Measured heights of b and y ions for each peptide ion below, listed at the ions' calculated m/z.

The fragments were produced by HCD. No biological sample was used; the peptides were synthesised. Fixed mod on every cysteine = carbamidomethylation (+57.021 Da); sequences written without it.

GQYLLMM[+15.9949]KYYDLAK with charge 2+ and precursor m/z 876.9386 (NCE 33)
147.113 282 y1
186.087 999 b2
218.150 308 y2
331.234 228 y3
349.151 871 b3
446.261 104 y4
462.235 193 b4
524.263 45 y8 2+
575.319 82 b5
589.783 50 y9 2+
609.324 138 y5
646.325 116 y10 2+
702.867 71 y11 2+
706.359 28 b6
772.388 260 y6
784.399 71 y12 2+
853.395 31 b7
900.483 163 y7
1047.518 87 y8
1144.553 26 b9
1178.558 202 y9
1291.642 228 y10
1307.616 26 b10
1404.727 88 y11
1422.643 97 b11
1567.790 37 y12

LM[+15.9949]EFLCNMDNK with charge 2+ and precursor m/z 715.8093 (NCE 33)
147.113 197 y1
261.127 932 b2
261.156 690 y2
376.183 389 y3
390.169 563 b3
447.694 30 y7 2+
507.223 311 y4
537.238 273 b4
621.266 503 y5
650.322 40 b5
659.267 53 y10 2+
781.297 999 y6
894.381 818 y7
1041.449 689 y8
1170.492 997 y9
1317.527 50 y10

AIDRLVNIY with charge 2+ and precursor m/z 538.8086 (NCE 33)
182.081 297 y1
185.128 41 b2
285.174 6 b5 2+
295.165 66 y2
300.155 4 b3
334.708 10 b6 2+
391.730 31 b7 2+
409.208 5 y3
448.272 14 b8 2+
456.257 50 b4
569.341 85 b5
668.409 237 b6
777.462 14 y6
782.452 999 b7
892.489 97 y7
895.536 196 b8
1005.573 3 y8

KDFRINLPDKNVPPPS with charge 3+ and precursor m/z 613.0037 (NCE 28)
106.050 7 y1
203.103 524 y2
244.129 40 b2
274.153 4 b4 2+
300.155 872 y3
387.716 51 b6 2+
397.208 999 y4
444.259 190 b7 2+
475.751 76 y9 2+
492.785 19 b8 2+
496.277 15 y5
532.293 97 y10 2+
547.299 23 b4
550.298 61 b9 2+
614.346 74 b10 2+
660.383 13 b5
671.367 180 b11 2+
720.902 742 b12 2+
723.907 8 y13 2+
738.414 14 y7
769.428 444 b13 2+
774.426 42 b6
797.441 88 y14 2+
817.954 183 b14 2+
853.441 11 y8
854.954 101 y15 2+
887.510 130 b7
950.494 80 y9
1099.589 34 b9
1227.684 6 b10